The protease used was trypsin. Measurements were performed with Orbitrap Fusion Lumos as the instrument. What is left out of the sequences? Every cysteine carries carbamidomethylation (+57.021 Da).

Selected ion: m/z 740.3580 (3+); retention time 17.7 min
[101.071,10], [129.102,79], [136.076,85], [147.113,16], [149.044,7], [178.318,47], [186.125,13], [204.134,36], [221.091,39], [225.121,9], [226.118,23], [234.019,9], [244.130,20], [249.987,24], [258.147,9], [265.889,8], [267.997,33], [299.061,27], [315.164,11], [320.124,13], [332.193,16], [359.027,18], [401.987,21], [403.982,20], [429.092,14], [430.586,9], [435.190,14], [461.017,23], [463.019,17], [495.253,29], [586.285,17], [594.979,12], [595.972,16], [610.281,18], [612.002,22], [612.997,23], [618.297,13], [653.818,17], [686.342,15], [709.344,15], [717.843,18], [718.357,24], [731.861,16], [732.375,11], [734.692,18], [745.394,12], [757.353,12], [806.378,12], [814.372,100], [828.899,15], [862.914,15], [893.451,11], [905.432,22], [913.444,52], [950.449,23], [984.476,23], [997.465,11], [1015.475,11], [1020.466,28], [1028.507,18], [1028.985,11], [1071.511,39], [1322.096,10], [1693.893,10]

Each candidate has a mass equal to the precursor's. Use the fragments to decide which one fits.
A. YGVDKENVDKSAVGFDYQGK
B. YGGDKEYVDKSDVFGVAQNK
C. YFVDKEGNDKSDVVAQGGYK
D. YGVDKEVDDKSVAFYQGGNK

A fits best. The b and y ion matches total 22 for A, 3 for B, 3 for C and 6 for D.

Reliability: 99%
Ions assigned: 101.071 is imm Q | 129.102 is y1-H2O | 136.076 is imm Y | 147.113 is y1 | 186.125 is y2-H2O | 204.134 is y2 | 221.091 is b2 | 244.130 is DK internal | 258.147 is KE internal | 315.164 is y3-NH3 | 320.124 is GFD internal | 332.193 is y3 | 435.190 is b4 | 495.253 is y4 | 610.281 is y5 | 618.297 is b11^2 | 653.818 is b12^2 | 731.861 is b14^2 | 734.692 is parent-NH3^3 | 757.353 is y6 | 806.378 is b7 | 814.372 is y7 | 828.899 is y15^2 | 862.914 is b16^2 | 905.432 is b8 | 913.444 is y8 | 950.449 is y17^2 | 984.476 is y9 | 1020.466 is b9 | 1028.507 is y19^2 | 1071.511 is y10